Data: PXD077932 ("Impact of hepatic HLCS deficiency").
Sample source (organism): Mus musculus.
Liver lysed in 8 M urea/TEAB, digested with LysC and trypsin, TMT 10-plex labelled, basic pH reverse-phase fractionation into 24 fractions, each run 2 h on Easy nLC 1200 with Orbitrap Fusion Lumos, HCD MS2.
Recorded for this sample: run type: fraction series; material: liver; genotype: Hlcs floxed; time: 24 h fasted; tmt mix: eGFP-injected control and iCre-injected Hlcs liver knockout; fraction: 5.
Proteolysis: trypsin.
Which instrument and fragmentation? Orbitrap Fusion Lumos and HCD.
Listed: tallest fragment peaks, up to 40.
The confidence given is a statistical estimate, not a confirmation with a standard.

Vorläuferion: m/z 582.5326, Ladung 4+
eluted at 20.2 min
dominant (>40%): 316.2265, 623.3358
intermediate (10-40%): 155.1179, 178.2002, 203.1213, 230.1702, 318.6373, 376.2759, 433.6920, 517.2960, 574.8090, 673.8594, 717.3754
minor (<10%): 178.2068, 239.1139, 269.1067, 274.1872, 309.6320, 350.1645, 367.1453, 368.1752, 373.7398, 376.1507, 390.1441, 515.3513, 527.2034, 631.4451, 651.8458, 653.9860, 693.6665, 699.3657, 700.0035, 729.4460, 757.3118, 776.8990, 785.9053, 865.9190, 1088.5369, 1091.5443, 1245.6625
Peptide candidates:
  VMHTQC(+57.02)HSTPDSAEDVRK(+229.16): 99%
Molecular formula: C92[13C]4H156N29[15N]O33S2; Theoretical neutral mass: 2326.0997 Da; Error: +0.7 ppm; Matched intensity: 74%; Protein match: Alpha-2-HS-glycoprotein (Ahsg, P29699); Position in protein: 127-144; Species: Mus musculus
Marked peaks:
| m/z | ion |
|---|---|
| 203.1213 | a2 |
| 230.1702 | intact tag |
| 239.1139 | int(HT) |
| 269.1067 | int(MH) |
| 316.2265 | y3(2+) |
| 350.1645 | b3-H2O |
| 368.1752 | b3 |
| 373.7398 | y4(2+) |
| 376.2759 | y1 |
| 390.1441 | int(TQC(+57.02)) |
| 515.3513 | y2-NH3 |
| 517.2960 | y7(2+) |
| 527.2034 | int(HTQC(+57.02)) |
| 574.8090 | y8(2+) |
| 623.3358 | y9(2+) |
| 631.4451 | y3 |
| 653.9860 | y15(3+) |
| 673.8594 | y10(2+) |
| 717.3754 | y11(2+) |
| 729.4460 | y4-NH3 |
| 757.3118 | b6 |
| 776.8990 | y12-H2O(2+) |
| 785.9053 | y12(2+) |
| 865.9190 | y13(2+) |
| 1245.6625 | y9 |